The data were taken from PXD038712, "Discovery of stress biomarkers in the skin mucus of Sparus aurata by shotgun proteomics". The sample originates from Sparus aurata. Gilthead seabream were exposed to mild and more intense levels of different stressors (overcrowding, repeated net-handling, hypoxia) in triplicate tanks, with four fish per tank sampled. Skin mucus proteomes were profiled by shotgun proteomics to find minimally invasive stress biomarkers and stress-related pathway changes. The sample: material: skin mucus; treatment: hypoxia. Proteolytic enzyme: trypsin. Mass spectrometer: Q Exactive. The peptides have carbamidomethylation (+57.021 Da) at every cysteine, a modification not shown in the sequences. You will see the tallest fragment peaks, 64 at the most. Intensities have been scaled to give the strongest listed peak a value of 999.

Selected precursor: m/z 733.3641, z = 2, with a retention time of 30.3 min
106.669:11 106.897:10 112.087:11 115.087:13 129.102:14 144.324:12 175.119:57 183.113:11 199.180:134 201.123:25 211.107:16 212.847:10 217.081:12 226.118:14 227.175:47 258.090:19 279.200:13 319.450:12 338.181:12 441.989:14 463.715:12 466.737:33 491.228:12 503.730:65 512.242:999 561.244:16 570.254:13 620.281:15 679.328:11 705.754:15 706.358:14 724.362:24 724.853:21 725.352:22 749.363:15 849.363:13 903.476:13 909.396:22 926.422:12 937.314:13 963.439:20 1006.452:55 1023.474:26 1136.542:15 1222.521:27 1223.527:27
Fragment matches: y1 at 175.12, y2 at 338.18, y7 at 926.42, y7^2 at 463.72, y8 at 1023.47, y8^2 at 512.24, y10^2 at 620.28, b2 at 227.18, y6-17 at 749.36, y7-17 at 909.40, y8-17 at 1006.45, y8-17^2 at 503.73, y9-17^2 at 561.24, y10-17 at 1222.52, a2 at 199.18, parent-18^2 at 724.36, parent-17^2 at 724.85, int. TD at 217.08, int. PC at 258.09, imm R-17 at 112.09, parent-17^2+i at 725.35, y10-17+i at 1223.53
Top hit: LITDPCASNRYR 90%
Modifications: only the fixed ones
Formula: C61H100N20O20S
Calculated monoisotopic mass: 1464.7143 Da
Share of listed intensity explained: 83%
Bond coverage: 5 of 11